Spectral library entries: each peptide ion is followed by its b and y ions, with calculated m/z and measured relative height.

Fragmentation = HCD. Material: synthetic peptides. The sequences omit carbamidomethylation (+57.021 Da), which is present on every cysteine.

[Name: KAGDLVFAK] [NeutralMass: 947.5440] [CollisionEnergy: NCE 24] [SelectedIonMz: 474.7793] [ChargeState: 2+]
mass       Height     ion
147.113    21         y1
200.139    11         b2
218.150    16         y2
365.218    16         y3
372.188    10         b4
401.727    1          b8++
464.287    4          y4
485.272    3          b5
577.371    12         y5
584.340    13         b6
692.398    3          y6
731.409    16         b7
749.419    53         y7
802.446    24         b8
820.456    100        y8

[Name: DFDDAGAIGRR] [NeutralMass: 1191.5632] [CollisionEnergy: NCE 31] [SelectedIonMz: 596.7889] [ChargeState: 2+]
mass       Height     ion
175.119    11         y1
263.103    9          b2
286.685    1          y5++
315.196    3          y6++
350.714    100        y7++
378.130    5          b3
388.242    3          y3
408.228    55         y8++
465.741    8          y9++
493.157    5          b4
501.326    2          y4
539.275    91         y10++
564.194    2          b5
572.363    1          y5
621.215    1          b6
629.384    5          y6
692.252    2          b7
700.421    2          y7
815.448    1          y8
930.475    1          y9
1018.459   3          b10

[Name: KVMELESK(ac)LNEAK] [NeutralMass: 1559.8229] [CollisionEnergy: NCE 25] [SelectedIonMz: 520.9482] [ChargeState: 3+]
mass       Height     ion
147.113    9          y1
218.150    16         y2
228.171    2          b2
287.663    9          y5++
347.193    9          y3
359.211    7          b3
365.694    5          b6++
372.716    16         y6++
409.210    2          b7++
416.232    47         y7++
461.235    61         y4
480.753    6          y8++
488.254    33         b4
494.263    7          b8++
537.295    6          y9++
550.805    3          b9++
574.320    100        y5
601.338    55         b5
667.337    2          y11++
672.347    8          b11++
707.866    3          b12++
730.380    40         b6
744.425    28         y6
817.412    12         b7
831.457    68         y7
960.500    8          y8
987.518    24         b8
1100.602   4          b9

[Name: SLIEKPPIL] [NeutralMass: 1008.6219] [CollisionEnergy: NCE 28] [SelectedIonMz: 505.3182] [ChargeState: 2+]
mass       Height     ion
132.102    14         y1
201.123    59         b2
245.186    2          y2
314.207    9          b3
334.703    4          b6++
342.239    2          y3
383.229    14         b7++
405.260    25         y7++
439.292    100        y4
443.250    4          b4
461.802    1          y8++
567.386    28         y5
571.345    3          b5
668.398    6          b6
696.429    56         y6
765.451    2          b7
809.513    80         y7
878.535    9          b8

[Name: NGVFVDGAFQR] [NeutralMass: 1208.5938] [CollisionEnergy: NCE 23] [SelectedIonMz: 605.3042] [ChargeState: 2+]
mass       Height     ion
172.072    18         b2
175.119    2          y1
271.140    70         b3
303.178    2          y2
418.208    14         b4
450.246    4          y3
470.238    4          y8++
517.277    6          b5
519.772    3          y9++
521.283    2          y4
548.283    1          y10++
578.305    13         y5
632.304    2          b6
693.331    37         y6
792.400    32         y7
939.468    100        y8
1038.537   3          y9

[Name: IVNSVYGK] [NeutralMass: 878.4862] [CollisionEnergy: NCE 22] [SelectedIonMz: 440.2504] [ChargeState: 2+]
mass       Height     ion
204.134    2          y2
213.160    30         b2
327.203    3          b3
367.198    5          y3
383.708    2          y7++
466.266    3          y4
553.298    8          y5
667.341    100        y6
676.366    1          b6
766.409    23         y7

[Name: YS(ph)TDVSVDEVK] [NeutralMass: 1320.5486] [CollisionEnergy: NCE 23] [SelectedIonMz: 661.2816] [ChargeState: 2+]
mass       Height     ion
147.113    14         y1
246.181    13         y2
331.069    27         b2
375.224    8          y3
490.251    21         y4
496.251    3          y9++
547.144    12         b4
589.319    14         y5
646.212    14         b5
676.351    100        y6
775.420    27         y7
890.447    34         y8
991.494    35         y9
1158.493   14         y10

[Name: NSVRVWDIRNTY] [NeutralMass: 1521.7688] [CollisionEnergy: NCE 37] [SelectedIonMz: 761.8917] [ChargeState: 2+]
mass       Height     ion
182.081    9          y1
202.082    16         b2
301.151    7          b3
457.252    11         b4
553.273    4          y4
556.320    3          b5
563.809    6          b9++
620.831    3          b10++
666.357    90         y5
671.355    2          b11++
742.399    4          b6
781.384    10         y6
857.426    100        b7
967.463    14         y7
970.510    4          b8
1066.532   13         y8

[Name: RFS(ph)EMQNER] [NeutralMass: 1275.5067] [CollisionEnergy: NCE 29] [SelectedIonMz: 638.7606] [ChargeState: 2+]
mass       Height     ion
175.119    100        y1
304.177    76         b2
418.204    19         y3
546.263    26         y4
600.218    12         b4
677.304    56         y5
731.258    11         b5
806.346    85         y6
859.317    24         b6
973.344    39         y7
1102.402   23         b8

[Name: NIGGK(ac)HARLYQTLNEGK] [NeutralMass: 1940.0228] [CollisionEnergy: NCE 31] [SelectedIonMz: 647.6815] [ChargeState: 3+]
mass       Height     ion
147.113    7          y1
204.134    10         y2
228.134    12         b2
285.156    2          b3
447.220    3          y4
646.852    3          y11++
661.352    4          y6
691.370    9          b12++
715.381    9          y12++
720.379    2          b7
800.434    3          y13++
828.944    7          y14++
857.455    100        y15++
869.455    3          b15++
913.997    4          y16++

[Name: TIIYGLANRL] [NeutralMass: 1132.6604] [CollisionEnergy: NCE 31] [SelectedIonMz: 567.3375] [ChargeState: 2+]
mass       Height     ion
132.102    5          y1
215.139    86         b2
328.223    25         b3
402.246    4          y3
403.730    4          y7++
460.272    5          y8++
473.283    18         y4
501.790    2          b9++
586.367    11         y5
643.389    81         y6
806.452    100        y7
919.536    85         y8
1002.573   2          b9

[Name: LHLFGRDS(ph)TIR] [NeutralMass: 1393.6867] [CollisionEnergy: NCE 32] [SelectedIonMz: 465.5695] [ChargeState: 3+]
mass       Height     ion
175.119    55         y1
251.150    100        b2
288.203    8          y2
364.234    11         b3
389.251    12         y3
516.237    28         y8++
556.249    4          y4
568.324    4          b5
572.779    38         y9++

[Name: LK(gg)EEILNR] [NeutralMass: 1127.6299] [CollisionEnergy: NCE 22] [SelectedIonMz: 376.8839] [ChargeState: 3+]
mass       Height     ion
175.119    5          y1
201.627    9          y3++
243.140    2          b3++
258.169    3          y4++
289.162    41         y2
307.661    4          b4++
356.229    5          b2
402.246    100        y3
485.272    6          b3
508.280    4          y7++
515.330    15         y4
614.314    41         b4
644.373    4          y5
727.398    17         b5
773.415    4          y6